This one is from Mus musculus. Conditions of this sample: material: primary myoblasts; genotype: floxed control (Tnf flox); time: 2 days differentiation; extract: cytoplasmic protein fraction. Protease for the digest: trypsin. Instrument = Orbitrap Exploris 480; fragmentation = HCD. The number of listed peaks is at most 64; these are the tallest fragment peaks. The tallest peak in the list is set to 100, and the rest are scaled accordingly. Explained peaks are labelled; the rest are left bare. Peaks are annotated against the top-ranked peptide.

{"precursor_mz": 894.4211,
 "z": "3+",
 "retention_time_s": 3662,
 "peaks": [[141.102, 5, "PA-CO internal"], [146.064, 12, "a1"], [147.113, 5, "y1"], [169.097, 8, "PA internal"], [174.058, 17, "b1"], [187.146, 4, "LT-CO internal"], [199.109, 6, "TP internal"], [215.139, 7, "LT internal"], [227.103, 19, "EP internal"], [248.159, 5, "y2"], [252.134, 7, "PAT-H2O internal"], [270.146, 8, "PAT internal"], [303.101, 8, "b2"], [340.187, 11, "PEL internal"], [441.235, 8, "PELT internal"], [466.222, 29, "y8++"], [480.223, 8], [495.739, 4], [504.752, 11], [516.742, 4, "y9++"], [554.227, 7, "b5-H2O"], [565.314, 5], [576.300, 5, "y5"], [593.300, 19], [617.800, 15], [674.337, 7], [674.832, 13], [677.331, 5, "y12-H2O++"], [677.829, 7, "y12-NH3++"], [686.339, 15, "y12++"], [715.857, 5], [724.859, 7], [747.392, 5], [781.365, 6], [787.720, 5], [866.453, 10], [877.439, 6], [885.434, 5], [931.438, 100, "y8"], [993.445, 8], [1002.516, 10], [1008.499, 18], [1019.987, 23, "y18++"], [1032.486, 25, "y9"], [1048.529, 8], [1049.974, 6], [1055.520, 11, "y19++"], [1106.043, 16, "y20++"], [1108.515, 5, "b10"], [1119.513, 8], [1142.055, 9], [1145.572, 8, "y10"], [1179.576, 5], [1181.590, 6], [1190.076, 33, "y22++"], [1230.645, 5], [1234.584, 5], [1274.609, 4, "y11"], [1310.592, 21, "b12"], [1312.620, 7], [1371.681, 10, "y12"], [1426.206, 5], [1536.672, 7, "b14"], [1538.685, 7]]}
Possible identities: {"[Acetyl]-MEPATAPRPDMAPELTPEEEQATK": "99%"}
Mods: acetylation on the N-terminus
Calculated monoisotopic mass: 2680.2360 Da
Precursor error: +2.0 ppm
Intensity explained: 66%
Bonds covered: 14 of 23
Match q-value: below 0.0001
Observed mass: 2680.241 Da
Stretches of unproven order: P3-A4, P7-D10, M11-A12, P17-E19, E20-A22